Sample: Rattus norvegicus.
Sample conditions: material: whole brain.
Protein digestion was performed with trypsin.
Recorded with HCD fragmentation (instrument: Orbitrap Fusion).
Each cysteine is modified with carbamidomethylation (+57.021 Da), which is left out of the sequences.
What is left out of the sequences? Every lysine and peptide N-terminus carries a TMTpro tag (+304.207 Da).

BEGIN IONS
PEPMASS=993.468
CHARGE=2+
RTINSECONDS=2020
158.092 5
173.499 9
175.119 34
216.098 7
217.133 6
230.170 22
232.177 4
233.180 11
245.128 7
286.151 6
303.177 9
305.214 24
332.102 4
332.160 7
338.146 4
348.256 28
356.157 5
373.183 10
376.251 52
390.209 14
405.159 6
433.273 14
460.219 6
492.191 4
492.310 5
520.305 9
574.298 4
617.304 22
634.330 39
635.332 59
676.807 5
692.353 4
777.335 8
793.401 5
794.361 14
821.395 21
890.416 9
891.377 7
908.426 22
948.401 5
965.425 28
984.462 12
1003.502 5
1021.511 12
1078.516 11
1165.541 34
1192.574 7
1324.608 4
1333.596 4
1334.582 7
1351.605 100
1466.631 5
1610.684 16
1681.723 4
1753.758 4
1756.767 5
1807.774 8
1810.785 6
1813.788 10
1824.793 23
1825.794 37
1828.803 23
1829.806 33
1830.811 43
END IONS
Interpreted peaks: [(175.119, "y1 +R"), (303.177, "y2 +Q"), (390.209, "y3 +S"), (634.330, "y5 +PF"), (794.361, "y6 +C"), (965.425, "y8 +GN"), (1165.541, "y10 +SI"), (1351.605, "y12 +GE"), (1466.631, "y13 +D"), (777.335, "y14++ +S"), (1610.684, "y15 +G"), (376.251, "b1 +A"), (433.273, "b2 +G"), (520.305, "b3 +S"), (635.332, "b4 +D"), (692.353, "b5 +G"), (821.395, "b6 +E"), (908.426, "b7 +S"), (1021.511, "b8 +I"), (1192.574, "b10 +GN"), (158.092, "y1-NH3"), (286.151, "y2-NH3"), (373.183, "y3-NH3"), (617.304, "y5-NH3"), (891.377, "y7-NH3"), (948.401, "y8-NH3"), (1333.596, "y12-H2O"), (890.416, "b7-H2O"), (1003.502, "b8-H2O"), (348.256, "a1"), (492.310, "a3"), (793.401, "a6"), (984.462, "precursor-H2O++"), (216.098, "int SQ"), (217.133, "int PF-CO"), (245.128, "int PF"), (332.102, "int GNC"), (332.160, "int PFS"), (405.159, "int CPF"), (460.219, "int PFSQ"), (492.191, "int CPFS"), (305.214, "tag ion")]
Ranked matches:
* AGSDGESIGNCPFSQR, probability 99%
Modifications: only the fixed ones; Molecular formula: C75[13C]7H129N23[15N]2O30S; Monoisotopic mass: 1984.9233 Da; Explained intensity: 71%; Bond coverage: 13 of 15; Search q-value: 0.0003